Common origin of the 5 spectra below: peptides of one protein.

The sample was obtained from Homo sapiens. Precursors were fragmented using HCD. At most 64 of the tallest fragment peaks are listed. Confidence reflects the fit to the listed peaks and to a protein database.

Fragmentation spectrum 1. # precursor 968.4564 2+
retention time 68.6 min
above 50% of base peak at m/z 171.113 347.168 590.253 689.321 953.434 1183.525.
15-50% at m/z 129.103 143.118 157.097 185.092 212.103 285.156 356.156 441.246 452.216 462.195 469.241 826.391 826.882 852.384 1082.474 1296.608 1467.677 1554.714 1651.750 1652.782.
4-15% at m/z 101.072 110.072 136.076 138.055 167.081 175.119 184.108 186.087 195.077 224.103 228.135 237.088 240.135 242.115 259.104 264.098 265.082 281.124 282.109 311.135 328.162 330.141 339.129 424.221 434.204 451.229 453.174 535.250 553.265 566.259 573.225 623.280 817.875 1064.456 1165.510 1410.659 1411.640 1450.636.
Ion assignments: {"347.168": "y3", "462.195": "y4", "590.253": "y5", "689.321": "y6", "852.384": "y7", "953.434": "y8", "1082.474": "y9", "1183.525": "y10", "1296.608": "y11", "1410.659": "y12", "1467.677": "y13", "1554.714": "y14", "1651.750": "y15", "826.391": "y15 2+", "171.113": "b2", "285.156": "b3", "469.241": "b5", "330.141": "y3-NH3", "573.225": "y5-NH3", "1064.456": "y9-H2O", "1165.510": "y10-H2O", "1450.636": "y13-NH3", "817.875": "y15-NH3 2+", "451.229": "b5-H2O", "452.216": "b5-NH3", "623.280": "b7-NH3", "143.118": "a2", "441.246": "a5", "157.097": "internal PS-CO", "167.081": "internal PS-H2O", "184.108": "internal NP-CO", "185.092": "internal PS", "186.087": "internal AN", "212.103": "internal NP", "224.103": "internal PSG-H2O", "228.135": "internal NL", "242.115": "internal PSG", "259.104": "internal SGN", "356.156": "internal NPSG", "101.072": "Q immonium", "136.076": "Y immonium"}
Leading candidate: VANPSGNLTETYVQDRGD
Confidence in the match: very strong
Runners-up: none in contention

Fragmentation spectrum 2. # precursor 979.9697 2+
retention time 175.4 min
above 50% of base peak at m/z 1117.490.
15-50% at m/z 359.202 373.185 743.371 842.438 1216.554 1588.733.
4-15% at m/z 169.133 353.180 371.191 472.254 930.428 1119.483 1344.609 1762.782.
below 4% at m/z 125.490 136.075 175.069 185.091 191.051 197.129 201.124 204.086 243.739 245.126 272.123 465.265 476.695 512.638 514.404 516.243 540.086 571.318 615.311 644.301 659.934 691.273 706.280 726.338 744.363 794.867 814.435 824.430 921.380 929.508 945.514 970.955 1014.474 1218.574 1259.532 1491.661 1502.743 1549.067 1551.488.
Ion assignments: {"359.202": "y3", "691.273": "y6", "921.380": "y8", "1117.490": "y10", "1216.554": "y11", "1344.609": "y12", "1491.661": "y13", "1588.733": "y14", "794.867": "y14 2+", "1762.782": "y16", "930.428": "y17 2+", "197.129": "b2", "371.191": "b4", "615.311": "b6", "743.371": "b7", "842.438": "b8", "245.126": "y2-NH3", "353.180": "b4-H2O", "726.338": "b7-NH3", "824.430": "b8-H2O", "169.133": "a2", "814.435": "a8", "970.955": "parent-H2O 2+", "175.069": "internal SS", "185.091": "internal PS", "201.124": "internal VT", "272.123": "internal PSS", "373.185": "internal PFQ", "472.254": "internal PFQV", "516.243": "internal PSSPF", "644.301": "internal PSSPFQ"}
Leading candidate: VPSSPFQVPVTEGC(cam)DPSR
Confidence in the match: very strong
Runners-up: none in contention

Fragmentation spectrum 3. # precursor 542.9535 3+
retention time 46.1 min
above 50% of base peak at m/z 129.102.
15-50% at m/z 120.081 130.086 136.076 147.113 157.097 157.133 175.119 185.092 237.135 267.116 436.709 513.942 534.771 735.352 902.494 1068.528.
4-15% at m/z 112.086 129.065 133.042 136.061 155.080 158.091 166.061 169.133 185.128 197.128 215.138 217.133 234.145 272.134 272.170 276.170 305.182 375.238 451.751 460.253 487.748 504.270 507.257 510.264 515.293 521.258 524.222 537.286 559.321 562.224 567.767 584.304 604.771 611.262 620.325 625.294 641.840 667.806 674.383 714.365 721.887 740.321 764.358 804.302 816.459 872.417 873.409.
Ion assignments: {"147.113": "y1", "234.145": "y2", "305.182": "y3", "521.258": "y5", "620.325": "y6", "735.352": "y7", "872.417": "y8", "436.709": "y8 2+", "1068.528": "y10", "534.771": "y10 2+", "584.304": "y11 2+", "721.887": "y13 2+", "513.942": "y14 3+", "185.092": "b2", "460.253": "b4", "559.321": "b5", "504.270": "b9 2+", "129.102": "y1-H2O", "130.086": "y1-NH3", "157.097": "a2", "537.286": "parent-NH3 3+", "169.133": "internal VP-CO", "197.128": "internal VP", "237.135": "internal VH", "276.170": "internal FK", "375.238": "internal FKV", "120.081": "F immonium"}
Leading candidate: SPFKVPVHDVTDASK
Confidence in the match: very strong
Runners-up: none in contention

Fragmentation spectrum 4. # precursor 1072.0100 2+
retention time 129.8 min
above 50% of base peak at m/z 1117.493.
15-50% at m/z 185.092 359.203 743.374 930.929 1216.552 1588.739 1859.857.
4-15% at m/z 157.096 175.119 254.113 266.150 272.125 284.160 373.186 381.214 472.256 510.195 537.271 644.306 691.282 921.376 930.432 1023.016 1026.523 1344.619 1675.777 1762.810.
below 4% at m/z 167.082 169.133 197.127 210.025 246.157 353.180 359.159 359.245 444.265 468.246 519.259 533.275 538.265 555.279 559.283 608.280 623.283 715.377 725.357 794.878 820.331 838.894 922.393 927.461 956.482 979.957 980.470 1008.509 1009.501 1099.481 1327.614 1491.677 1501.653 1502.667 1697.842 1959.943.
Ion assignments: {"175.119": "y1", "359.203": "y3", "691.282": "y6", "820.331": "y7", "921.376": "y8", "1117.493": "y10", "1216.552": "y11", "1344.619": "y12", "1491.677": "y13", "1588.739": "y14", "794.878": "y14 2+", "1675.777": "y15", "1762.810": "y16", "1859.857": "y17", "930.432": "y17 2+", "979.957": "y18 2+", "185.092": "b2", "284.160": "b3", "381.214": "b4", "468.246": "b5", "555.279": "b6", "927.461": "b9", "1026.523": "b10", "1099.481": "y10-H2O", "167.082": "b2-H2O", "266.150": "b3-H2O", "537.271": "b6-H2O", "1008.509": "b10-H2O", "1009.501": "b10-NH3", "157.096": "a2", "169.133": "internal PV-CO", "197.127": "internal PV", "254.113": "internal PSS-H2O", "272.125": "internal PSS", "373.186": "internal PFQ", "472.256": "internal PFQV", "644.306": "internal PSSPFQ", "930.929": "y17 2+ M+1"}
Leading candidate: SPVPSSPFQVPVTEGC(cam)DPSR
Confidence in the match: very strong
Runners-up: none in contention

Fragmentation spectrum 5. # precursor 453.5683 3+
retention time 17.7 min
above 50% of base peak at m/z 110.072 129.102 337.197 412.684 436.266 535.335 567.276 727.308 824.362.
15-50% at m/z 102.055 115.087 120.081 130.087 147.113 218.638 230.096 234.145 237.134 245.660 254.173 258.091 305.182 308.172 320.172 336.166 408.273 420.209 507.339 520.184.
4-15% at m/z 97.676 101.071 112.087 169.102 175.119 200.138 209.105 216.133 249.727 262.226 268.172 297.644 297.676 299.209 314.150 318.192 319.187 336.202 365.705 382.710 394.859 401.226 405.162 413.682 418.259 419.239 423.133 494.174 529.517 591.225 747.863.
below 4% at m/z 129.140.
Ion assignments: {"147.113": "y1", "234.145": "y2", "305.182": "y3", "420.209": "y4", "567.276": "y5", "727.308": "y6", "824.362": "y7", "412.684": "y7 2+", "200.138": "b2", "337.197": "b3", "169.102": "b3 2+", "436.266": "b4", "218.638": "b4 2+", "535.335": "b5", "268.172": "b5 2+", "129.102": "y1-H2O", "130.087": "y1-NH3", "216.133": "y2-H2O", "319.187": "b3-H2O", "320.172": "b3-NH3", "418.259": "b4-H2O", "419.239": "b4-NH3", "408.273": "a4", "507.339": "a5", "209.105": "internal AH", "230.096": "internal PC(cam)-CO", "237.134": "internal HV", "258.091": "internal PC(cam)", "308.172": "internal AHV", "336.202": "internal HVV", "405.162": "internal PC(cam)F", "423.133": "internal C(cam)FD", "494.174": "internal C(cam)FDA", "520.184": "internal PC(cam)FD", "591.225": "internal PC(cam)FDA", "110.072": "H immonium", "120.081": "F immonium"}
Leading candidate: KAHVVPC(cam)FDASK
Confidence in the match: very strong
Runners-up: none in contention

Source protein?
Filamin-A (FLNA, P21333).